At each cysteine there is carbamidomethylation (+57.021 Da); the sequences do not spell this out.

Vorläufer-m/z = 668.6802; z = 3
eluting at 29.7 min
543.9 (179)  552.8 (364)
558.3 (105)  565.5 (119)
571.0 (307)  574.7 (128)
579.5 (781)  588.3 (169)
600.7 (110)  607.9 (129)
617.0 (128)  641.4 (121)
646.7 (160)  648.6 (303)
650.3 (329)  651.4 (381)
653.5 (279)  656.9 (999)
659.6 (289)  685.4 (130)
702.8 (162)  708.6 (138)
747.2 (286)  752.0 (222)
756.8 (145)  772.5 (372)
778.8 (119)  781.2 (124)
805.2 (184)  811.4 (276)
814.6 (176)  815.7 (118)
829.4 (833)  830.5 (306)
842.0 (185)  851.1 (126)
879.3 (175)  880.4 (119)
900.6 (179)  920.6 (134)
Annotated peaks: y5 at 685.4; y6 at 772.5; y7 at 829.4; y8 at 900.6; b10 2+ at 552.8; b11 2+ at 588.3; b12 2+ at 617.0; b7-H2O or b14-H2O 2+ at 708.6; y7 isotope at 830.5
Candidate: SNLKGIIYNTAGSNYNFK - fairly high
Modified residues: none | Elemental formula: C90H138N24O28 | Precursor mass error: +3.8 ppm | Intensity explained: 26% | Measured neutral mass: 2003.019 Da | Order taken from the database: S1-T10, N14-K18

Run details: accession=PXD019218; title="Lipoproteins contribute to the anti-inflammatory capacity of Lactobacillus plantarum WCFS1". In terms of species, the sample is from Lactiplantibacillus plantarum WCFS1. Recorded for this sample: strain: WCFS1; material: culture supernatant proteins; medium: chemically defined medium; extract: TCA precipitation, SDS-PAGE gel slices; genotype: lgt deletion mutant; fraction: gel slice 5. Enzyme used for proteolysis: trypsin. For these measurements the instrument was LTQ Orbitrap and fragmentation was done by CID. Low-resolution MS/MS; allow 0.5 m/z on fragment masses.